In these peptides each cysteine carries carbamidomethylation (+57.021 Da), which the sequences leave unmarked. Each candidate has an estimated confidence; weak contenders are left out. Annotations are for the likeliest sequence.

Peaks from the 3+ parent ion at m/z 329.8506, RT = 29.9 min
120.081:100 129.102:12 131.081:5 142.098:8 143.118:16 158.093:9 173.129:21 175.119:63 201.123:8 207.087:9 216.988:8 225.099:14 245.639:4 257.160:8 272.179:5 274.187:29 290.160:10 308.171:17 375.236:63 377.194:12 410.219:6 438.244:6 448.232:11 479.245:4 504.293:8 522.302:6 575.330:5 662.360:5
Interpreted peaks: 120.081 [F immonium], 143.118 [a2], 158.093 [y1-NH3], 173.129 [internal TV-CO], 175.119 [y1], 201.123 [internal TV], 207.087 [internal HS-H2O], 225.099 [internal HS], 257.160 [y2-NH3], 274.187 [y2], 290.160 [b3-H2O], 308.171 [b3], 375.236 [y3], 377.194 [b4-H2O], 448.232 [b5-H2O], 504.293 [y4-H2O], 522.302 [y4], 575.330 [y5-H2O], 662.360 [y6-H2O]
Peptide: GLHSAFTVR
ID confidence: very high, 99%
Elemental formula: C44H70N14O12
Calculated monoisotopic mass: 986.5298 Da
Mass error: +0.2 ppm
Matched intensity: 87%
Cleavages seen: 5 of 8
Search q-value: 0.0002
Protein match: Large ribosomal subunit protein bL19 (rplS, B4EUW7)
Residues: 54-62
Species: Proteus mirabilis
Order not shown by the fragments: G1-H3, S4-A5

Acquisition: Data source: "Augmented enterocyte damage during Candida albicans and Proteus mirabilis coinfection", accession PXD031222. Organisms in this study: Candida albicans and Proteus mirabilis HI4320. Sample conditions: strain: HI4320; medium: KBM cell culture medium; treatment: none (unconditioned medium); time: 5 h. Enzymatic digestion was performed using trypsin. Instrument for these spectra: Q Exactive HF.